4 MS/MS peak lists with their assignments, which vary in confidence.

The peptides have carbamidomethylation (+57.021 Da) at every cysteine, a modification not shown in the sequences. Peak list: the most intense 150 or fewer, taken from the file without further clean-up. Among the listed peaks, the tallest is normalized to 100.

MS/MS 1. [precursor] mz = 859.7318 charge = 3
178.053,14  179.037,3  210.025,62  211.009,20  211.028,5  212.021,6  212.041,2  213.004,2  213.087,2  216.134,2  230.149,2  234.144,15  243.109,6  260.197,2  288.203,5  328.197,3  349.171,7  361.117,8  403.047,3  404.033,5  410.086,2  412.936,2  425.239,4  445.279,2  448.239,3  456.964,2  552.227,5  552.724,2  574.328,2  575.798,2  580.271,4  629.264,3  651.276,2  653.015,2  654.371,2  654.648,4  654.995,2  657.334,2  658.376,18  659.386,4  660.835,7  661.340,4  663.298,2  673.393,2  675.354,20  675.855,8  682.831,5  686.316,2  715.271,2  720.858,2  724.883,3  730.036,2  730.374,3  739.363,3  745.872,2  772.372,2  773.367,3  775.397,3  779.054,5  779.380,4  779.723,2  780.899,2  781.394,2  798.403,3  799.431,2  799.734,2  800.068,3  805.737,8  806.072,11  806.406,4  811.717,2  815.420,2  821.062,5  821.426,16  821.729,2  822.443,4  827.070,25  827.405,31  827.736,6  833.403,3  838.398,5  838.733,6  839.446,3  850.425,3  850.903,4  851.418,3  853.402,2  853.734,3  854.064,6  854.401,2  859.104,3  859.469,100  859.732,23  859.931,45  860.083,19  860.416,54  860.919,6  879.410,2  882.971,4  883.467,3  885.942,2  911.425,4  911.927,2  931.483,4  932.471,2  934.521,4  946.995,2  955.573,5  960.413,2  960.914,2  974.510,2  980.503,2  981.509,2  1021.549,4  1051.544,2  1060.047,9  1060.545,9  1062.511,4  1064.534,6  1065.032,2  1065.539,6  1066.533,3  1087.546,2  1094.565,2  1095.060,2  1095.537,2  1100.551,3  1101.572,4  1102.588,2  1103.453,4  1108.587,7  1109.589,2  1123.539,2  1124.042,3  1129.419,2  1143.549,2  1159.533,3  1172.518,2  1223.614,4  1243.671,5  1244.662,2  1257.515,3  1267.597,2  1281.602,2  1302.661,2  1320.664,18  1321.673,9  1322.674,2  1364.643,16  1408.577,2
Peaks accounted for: {"234.144": "y_2 +SK", "349.171": "y_3 +D", "448.239": "y_4 +V", "658.376": "y_6 +PL", "934.521": "y_8 +IY", "1021.549": "y_9 +S", "1108.587": "y_10 +S", "1223.614": "y_11 +D", "1320.664": "y_12 +P", "660.835": "y_12++", "724.883": "y_13++ +K", "839.446": "y_15++ +KT", "882.971": "y_16++ +S", "946.995": "y_17++ +Q", "1060.047": "y_19++ +PE", "1143.549": "y_20++ +S[Phospho]", "811.717": "y_21+++ +M[Oxidation]", "1129.419": "b_10", "1257.515": "b_11 +K", "629.264": "b_11++", "960.413": "b_17++", "1172.518": "b_21++", "216.134": "y_2-H2O", "1302.661": "y_12-H2O", "1051.544": "y_19-NH3++", "1094.565": "y_20-H3PO4++", "361.117": "b_4-H3PO4", "715.271": "b_7-H3PO4", "1159.533": "b_11-H3PO4", "580.271": "b_11-H3PO4++", "686.316": "b_13-H3PO4++", "911.425": "b_17-H3PO4++", "1123.539": "b_21-H3PO4++", "827.070": "prec-H3PO4+++", "838.398": "prec-CH4SO+++", "859.732": "prec+++", "425.239": "internal PLVD", "445.279": "internal SKTK", "663.298": "internal PDSSIY", "659.386": "y_6 isotope", "661.340": "y_12++ isotope", "827.405": "prec-H3PO4+++ isotope", "827.736": "prec-H3PO4+++ 2nd isotope", "838.733": "prec-CH4SO+++ isotope", "883.467": "y_16++ isotope", "911.927": "b_17-H3PO4++ isotope", "960.914": "b_17++ isotope", "1060.545": "y_19++ isotope", "1095.060": "y_20-H3PO4++ isotope", "1109.589": "y_10 isotope", "1124.042": "b_21-H3PO4++ isotope", "1321.673": "y_12 isotope", "1322.674": "y_12 2nd isotope"}
Match: SGM[Oxidation]S[Phospho]PEQSKTKPDSSIYPLVDSK
Match confidence: moderate
Alternatives: S[Phospho]GM[Oxidation]SPEQSKTKPDSSIYPLVDSK (very weak)
Too few site-determining ions to place the modification firmly.
Neutral mass: 2576.174 Da

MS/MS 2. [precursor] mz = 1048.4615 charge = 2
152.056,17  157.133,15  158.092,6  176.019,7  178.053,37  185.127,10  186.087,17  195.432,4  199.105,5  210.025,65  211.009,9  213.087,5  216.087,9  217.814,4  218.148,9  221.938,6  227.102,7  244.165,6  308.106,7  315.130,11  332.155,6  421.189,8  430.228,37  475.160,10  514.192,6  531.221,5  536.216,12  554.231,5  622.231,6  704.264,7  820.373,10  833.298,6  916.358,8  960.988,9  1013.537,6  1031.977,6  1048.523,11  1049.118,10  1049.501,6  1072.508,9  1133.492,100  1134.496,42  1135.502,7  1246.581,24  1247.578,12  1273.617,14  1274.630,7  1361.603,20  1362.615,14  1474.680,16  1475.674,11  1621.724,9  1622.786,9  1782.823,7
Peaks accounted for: {"218.148": "y_2 +AK", "430.228": "y_4 +PD", "820.373": "y_8", "1133.492": "y_11 +PSE", "1246.581": "y_12 +L", "1361.603": "y_13 +D", "1474.680": "y_14 +L", "1621.724": "y_15 +F", "186.087": "b_2 +NA", "315.130": "b_3 +E", "475.160": "b_4 +C", "622.231": "b_5 +F", "833.298": "b_7-NH3", "158.092": "a_2", "199.105": "internal EP-CO", "213.087": "internal PD", "227.102": "internal EP", "308.106": "internal CF", "421.189": "internal CFL", "536.216": "internal CFLD", "1134.496": "y_11 isotope", "1135.502": "y_11 2nd isotope", "1247.578": "y_12 isotope", "1362.615": "y_13 isotope", "1475.674": "y_14 isotope"}
Match: NAECFLDLPSESSSEPDAK
Match confidence: very strong
Alternatives: none
Theoretical neutral mass: 2094.9052 Da
Precursor error: +1.6 ppm
Neutral mass: 2094.908 Da

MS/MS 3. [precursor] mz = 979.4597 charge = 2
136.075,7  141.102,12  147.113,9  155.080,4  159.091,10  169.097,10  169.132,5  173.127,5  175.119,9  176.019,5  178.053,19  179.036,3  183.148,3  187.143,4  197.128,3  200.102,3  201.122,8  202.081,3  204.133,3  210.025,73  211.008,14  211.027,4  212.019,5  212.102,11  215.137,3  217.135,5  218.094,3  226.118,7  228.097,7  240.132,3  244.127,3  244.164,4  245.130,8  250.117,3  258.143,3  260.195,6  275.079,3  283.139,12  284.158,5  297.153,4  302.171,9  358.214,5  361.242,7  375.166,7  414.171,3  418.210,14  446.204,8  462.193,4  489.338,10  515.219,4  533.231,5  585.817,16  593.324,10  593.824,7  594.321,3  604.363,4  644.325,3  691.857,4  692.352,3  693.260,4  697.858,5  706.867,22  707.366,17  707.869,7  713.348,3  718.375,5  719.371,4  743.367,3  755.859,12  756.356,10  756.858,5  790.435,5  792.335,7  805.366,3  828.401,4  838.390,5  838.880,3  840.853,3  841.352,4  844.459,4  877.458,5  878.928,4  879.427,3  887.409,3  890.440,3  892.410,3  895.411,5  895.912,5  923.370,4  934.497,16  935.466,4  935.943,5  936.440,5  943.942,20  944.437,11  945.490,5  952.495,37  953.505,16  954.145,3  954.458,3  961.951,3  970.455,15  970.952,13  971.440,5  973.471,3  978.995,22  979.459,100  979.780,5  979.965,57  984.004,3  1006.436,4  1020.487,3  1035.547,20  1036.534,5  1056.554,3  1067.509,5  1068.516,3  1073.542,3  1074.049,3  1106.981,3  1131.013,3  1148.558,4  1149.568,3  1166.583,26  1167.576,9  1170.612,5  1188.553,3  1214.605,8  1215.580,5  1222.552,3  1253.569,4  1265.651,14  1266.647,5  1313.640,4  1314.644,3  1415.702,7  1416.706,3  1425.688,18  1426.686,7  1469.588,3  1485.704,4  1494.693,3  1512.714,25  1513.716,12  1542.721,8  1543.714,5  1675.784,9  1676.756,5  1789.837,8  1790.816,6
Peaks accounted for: {"147.113": "y_1 +K", "260.195": "y_2 +L", "361.242": "y_3 +T", "489.338": "y_4 +K", "604.363": "y_5 +D", "790.435": "y_6 +W", "877.458": "y_7 +S", "934.497": "y_8 +G", "1035.547": "y_9 +T", "1166.583": "y_10 +M", "1265.651": "y_11 +V", "1425.688": "y_12 +C", "713.348": "y_12++", "1512.714": "y_13 +S", "1675.784": "y_14 +Y", "838.390": "y_14++", "1789.837": "y_15 +N", "895.411": "y_15++", "943.942": "y_16++ +P", "169.097": "b_2 +AP", "283.139": "b_3 +N", "446.204": "b_4 +Y", "533.231": "b_5 +S", "693.260": "b_6 +C", "792.335": "b_7 +V", "923.370": "b_8 +M", "1469.588": "b_13", "1148.558": "y_10-H2O", "1494.693": "y_13-H2O", "515.219": "b_5-H2O", "840.853": "b_15-H2O++", "841.352": "b_15-NH3++", "141.102": "a_2", "418.210": "a_4", "970.455": "prec-H2O++", "979.459": "prec++", "187.143": "internal TL-CO", "197.128": "internal TL-H2O", "212.102": "internal PN", "215.137": "internal TL", "244.127": "internal DK", "375.166": "internal PNY", "462.193": "internal PNYS", "136.075": "immonium Y", "159.091": "immonium W", "838.880": "y_14++ isotope", "895.912": "y_15++ isotope", "944.437": "y_16++ isotope", "970.952": "prec-H2O++ isotope", "971.440": "prec-H2O++ 2nd isotope", "979.965": "prec++ isotope", "1036.534": "y_9 isotope", "1149.568": "y_10-H2O isotope", "1167.576": "y_10 isotope", "1266.647": "y_11 isotope", "1426.686": "y_12 isotope", "1513.716": "y_13 isotope", "1790.816": "y_15 isotope"}
Match: APNYSCVMTGSWDKTLK
Match confidence: very strong
Alternatives: none
Theoretical neutral mass: 1956.9074 Da
Precursor error: -1.3 ppm
Neutral mass: 1956.905 Da

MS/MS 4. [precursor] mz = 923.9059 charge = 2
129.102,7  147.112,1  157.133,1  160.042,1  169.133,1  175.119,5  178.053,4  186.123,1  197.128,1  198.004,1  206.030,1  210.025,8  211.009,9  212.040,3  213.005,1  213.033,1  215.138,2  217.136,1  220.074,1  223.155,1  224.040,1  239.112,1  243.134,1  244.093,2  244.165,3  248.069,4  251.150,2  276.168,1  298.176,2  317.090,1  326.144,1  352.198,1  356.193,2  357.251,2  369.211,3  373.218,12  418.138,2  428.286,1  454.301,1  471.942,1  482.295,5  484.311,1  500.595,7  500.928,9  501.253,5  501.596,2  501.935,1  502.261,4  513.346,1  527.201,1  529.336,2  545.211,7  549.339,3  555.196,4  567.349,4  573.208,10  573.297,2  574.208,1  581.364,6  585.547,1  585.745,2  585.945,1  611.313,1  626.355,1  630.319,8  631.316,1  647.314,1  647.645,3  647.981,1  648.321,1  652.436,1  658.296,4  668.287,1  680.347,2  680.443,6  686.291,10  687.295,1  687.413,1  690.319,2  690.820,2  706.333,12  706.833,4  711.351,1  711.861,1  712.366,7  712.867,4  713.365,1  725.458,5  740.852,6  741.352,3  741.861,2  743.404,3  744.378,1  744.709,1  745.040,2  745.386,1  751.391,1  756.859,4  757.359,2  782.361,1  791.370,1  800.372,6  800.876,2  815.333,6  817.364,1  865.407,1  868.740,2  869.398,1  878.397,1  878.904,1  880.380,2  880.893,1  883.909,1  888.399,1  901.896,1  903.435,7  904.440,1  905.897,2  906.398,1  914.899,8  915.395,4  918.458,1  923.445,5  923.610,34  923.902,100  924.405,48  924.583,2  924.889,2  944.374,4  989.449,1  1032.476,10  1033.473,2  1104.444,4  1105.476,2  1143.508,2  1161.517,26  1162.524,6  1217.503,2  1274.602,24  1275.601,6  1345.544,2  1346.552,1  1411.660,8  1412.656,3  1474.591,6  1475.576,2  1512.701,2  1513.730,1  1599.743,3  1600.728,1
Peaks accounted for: {"175.119": "y_1 +R", "276.168": "y_2 +T", "373.218": "y_3 +P", "573.297": "y_5 +AE", "630.319": "y_6 +G", "743.404": "y_7 +L", "903.435": "y_8 +C", "1032.476": "y_9 +E", "1161.517": "y_10 +E", "1274.602": "y_11 +L", "1411.660": "y_12 +H", "706.333": "y_12++", "1512.701": "y_13 +T", "756.859": "y_13++", "1599.743": "y_14 +S", "800.372": "y_14++", "880.380": "y_15++ +C", "248.069": "b_2 +SC", "573.208": "b_5 +STH", "686.291": "b_6 +L", "815.333": "b_7 +E", "944.374": "b_8 +E", "1217.503": "b_10 +CL", "1345.544": "b_12 +GA", "1474.591": "b_13 +E", "356.193": "y_3-NH3", "1143.508": "y_10-H2O", "791.370": "y_14-H2O++", "317.090": "b_3-H2O", "418.138": "b_4-H2O", "555.196": "b_5-H2O", "668.287": "b_6-H2O", "220.074": "a_2", "545.211": "a_5", "658.296": "a_6", "914.899": "prec-H2O++", "923.902": "prec++", "215.138": "internal LE-CO", "223.155": "internal HL-CO", "239.112": "internal TH", "243.134": "internal LE", "251.150": "internal HL", "326.144": "internal STH", "352.198": "internal THL", "574.208": "b_5 isotope", "631.316": "y_6 isotope", "687.295": "b_6 isotope", "706.833": "y_12++ isotope", "757.359": "y_13++ isotope", "800.876": "y_14++ isotope", "880.893": "y_15++ isotope", "904.440": "y_8 isotope", "915.395": "prec-H2O++ isotope", "924.405": "prec++ isotope", "1033.473": "y_9 isotope", "1162.524": "y_10 isotope", "1275.601": "y_11 isotope", "1346.552": "b_12 isotope", "1412.656": "y_12 isotope", "1475.576": "b_13 isotope", "1600.728": "y_14 isotope"}
Match: SCSTHLEECLGAEPTR
Match confidence: very strong
Alternatives: none
Theoretical neutral mass: 1845.7985 Da
Precursor error: -0.7 ppm
Neutral mass: 1845.797 Da

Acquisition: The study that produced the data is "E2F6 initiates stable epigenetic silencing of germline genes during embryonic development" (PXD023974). Sample species: Mus musculus. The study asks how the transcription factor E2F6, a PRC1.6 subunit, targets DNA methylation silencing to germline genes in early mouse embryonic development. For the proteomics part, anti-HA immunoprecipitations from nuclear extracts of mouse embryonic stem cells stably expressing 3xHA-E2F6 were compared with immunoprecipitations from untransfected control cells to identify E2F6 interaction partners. The experiment used Q Exactive Plus as its mass spectrometer.